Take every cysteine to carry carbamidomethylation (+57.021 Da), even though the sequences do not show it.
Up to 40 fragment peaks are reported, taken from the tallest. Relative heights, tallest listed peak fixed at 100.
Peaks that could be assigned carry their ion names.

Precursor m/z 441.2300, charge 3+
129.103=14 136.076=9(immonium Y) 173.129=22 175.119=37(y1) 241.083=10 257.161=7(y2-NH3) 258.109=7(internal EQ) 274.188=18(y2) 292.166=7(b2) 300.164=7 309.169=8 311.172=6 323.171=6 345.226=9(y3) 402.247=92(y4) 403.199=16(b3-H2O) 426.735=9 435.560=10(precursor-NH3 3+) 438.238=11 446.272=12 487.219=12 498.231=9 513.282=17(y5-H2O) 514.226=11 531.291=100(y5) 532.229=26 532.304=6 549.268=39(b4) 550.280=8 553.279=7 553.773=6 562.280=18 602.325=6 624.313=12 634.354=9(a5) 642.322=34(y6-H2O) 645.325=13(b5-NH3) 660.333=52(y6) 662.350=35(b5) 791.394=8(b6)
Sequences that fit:
* KYEQIEEGAVR, probability 99%
Molecular formula: C57H92N16O20
Share of listed intensity explained: 70%
Cleavages seen: 8 of 10
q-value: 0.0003
From protein: Obscurin-like protein 1 (Obsl1, D3YYU8)
Location: 385-395
Measured neutral mass: 1320.668 Da
Stretches of unproven order: K1-Y2, E3-Q4

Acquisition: The sample comes from Mus musculus. Recorded for this sample: strain: Neuro2A; material: cells; genotype: BioID-EML1 wild type; treatment: biotin; dose: 0.05 mM; extract: streptavidin pull-down of biotinylated proteins. Enzymatic digestion was performed using trypsin. How were the spectra acquired? On Q Exactive, using HCD.